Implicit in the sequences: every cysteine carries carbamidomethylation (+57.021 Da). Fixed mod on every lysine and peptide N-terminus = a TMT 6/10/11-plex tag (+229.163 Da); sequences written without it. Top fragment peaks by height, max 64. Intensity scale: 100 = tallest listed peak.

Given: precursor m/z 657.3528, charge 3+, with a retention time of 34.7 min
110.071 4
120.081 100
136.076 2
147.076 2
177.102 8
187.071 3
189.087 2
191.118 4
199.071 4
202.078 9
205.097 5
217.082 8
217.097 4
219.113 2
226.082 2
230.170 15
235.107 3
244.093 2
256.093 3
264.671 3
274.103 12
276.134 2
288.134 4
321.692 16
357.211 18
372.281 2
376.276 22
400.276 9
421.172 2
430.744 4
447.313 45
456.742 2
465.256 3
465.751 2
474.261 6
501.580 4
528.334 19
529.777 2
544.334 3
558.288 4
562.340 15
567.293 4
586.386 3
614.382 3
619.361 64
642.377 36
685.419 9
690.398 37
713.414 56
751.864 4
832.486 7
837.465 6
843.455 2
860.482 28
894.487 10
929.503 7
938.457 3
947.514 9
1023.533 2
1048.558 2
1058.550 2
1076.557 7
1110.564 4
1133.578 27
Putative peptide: GLQNAFSEGFAGDAK
Certainty: secure
Elemental formula: C82[13C]8H138N20[15N]2O27 | Calculated mass: 1969.0311 Da | Intensity explained: 86% | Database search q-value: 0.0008 | Observed mass: 1969.037 Da
Labelled peaks:
- imm. F, 120.08
- int(GF-CO), 177.10
- int(EG), 187.07
- int(SE-CO), 189.09
- int(AF-CO), 191.12
- int(SE-H2O), 199.07
- int(GF), 205.10
- int(SE), 217.08
- int(FS-H2O), 217.10
- int(AF), 219.11
- intact tag, 230.17
- int(FS), 235.11
- int(AGD), 244.09
- int(SEG-H2O), 256.09
- int(SEG), 274.10
- int(GFA), 276.13
- a2, 372.28
- y1, 376.28
- b2, 400.28
- int(FSEG), 421.17
- y2, 447.31
- b3, 528.33
- y3-H2O, 544.33
- y3, 562.34
- a4, 614.38
- y4, 619.36
- b4, 642.38
- a5, 685.42
- y5, 690.40
- b5, 713.41
- a6, 832.49
- y6, 837.47
- b6-NH3, 843.46
- b6, 860.48
- y7, 894.49
- b7-H2O, 929.50
- b7, 947.51
- y8, 1023.53
- a8, 1048.56
- b8-H2O, 1058.55
- b8, 1076.56
- y9, 1110.56
- b9, 1133.58

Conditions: The sample was taken from Chryseobacterium sp. P567. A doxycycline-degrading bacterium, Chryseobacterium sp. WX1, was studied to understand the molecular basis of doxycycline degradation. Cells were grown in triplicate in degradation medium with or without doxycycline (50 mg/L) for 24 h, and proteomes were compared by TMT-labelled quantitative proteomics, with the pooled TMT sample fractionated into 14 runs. The sample: strain: WX1; material: cells; time: 24 h; medium: doxycycline degradation medium. Protease: trypsin. The spectra come from Orbitrap Exploris 480, and fragmentation was by HCD.